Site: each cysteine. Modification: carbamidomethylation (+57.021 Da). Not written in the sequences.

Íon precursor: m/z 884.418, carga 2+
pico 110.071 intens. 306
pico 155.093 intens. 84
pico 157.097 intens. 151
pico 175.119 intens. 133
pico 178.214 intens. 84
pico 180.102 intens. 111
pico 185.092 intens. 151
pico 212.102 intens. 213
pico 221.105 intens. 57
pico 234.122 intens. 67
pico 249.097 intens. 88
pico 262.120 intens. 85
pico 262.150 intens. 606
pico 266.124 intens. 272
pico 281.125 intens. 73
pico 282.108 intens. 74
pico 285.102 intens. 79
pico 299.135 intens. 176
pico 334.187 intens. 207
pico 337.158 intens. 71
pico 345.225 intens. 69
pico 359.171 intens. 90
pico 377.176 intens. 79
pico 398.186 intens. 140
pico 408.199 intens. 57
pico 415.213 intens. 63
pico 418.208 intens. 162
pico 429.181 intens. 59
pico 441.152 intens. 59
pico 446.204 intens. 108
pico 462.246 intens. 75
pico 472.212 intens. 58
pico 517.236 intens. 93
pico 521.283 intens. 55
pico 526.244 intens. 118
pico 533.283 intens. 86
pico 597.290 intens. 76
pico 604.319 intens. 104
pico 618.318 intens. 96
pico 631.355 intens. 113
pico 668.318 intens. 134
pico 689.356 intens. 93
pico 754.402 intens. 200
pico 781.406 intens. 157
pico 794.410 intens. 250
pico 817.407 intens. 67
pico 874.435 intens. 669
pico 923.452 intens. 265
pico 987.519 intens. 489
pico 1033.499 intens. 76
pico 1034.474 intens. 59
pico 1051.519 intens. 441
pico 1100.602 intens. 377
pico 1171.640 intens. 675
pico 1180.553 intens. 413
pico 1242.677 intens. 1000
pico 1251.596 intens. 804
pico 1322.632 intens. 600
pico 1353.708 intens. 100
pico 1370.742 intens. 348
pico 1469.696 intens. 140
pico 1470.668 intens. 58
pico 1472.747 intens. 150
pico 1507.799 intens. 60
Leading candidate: SPNFAAEQEYNATVAR (0.99)
Chemical formula: C76H114N22O27 | Monoisotopic mass: 1766.8224 Da | Precursor neutral mass: 1766.821 Da
Fragment annotation: 157.097 [a2], 175.119 [y1], 185.092 [b2], 281.125 [b3-H2O], 282.108 [b3-NH3], 299.135 [b3], 345.225 [y3], 359.171 [PNF internal], 418.208 [a4], 429.181 [b4-NH3], 446.204 [b4], 517.236 [b5], 631.355 [y6], 794.410 [y7], 923.452 [y8], 1033.499 [y9-H2O], 1034.474 [y9-NH3], 1051.519 [y9], 1180.553 [y10], 1251.596 [y11], 1322.632 [y12], 1469.696 [y13]

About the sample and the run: For digestion, trypsin was used. The mass spectrometer used for acquisition was Orbitrap Fusion Lumos.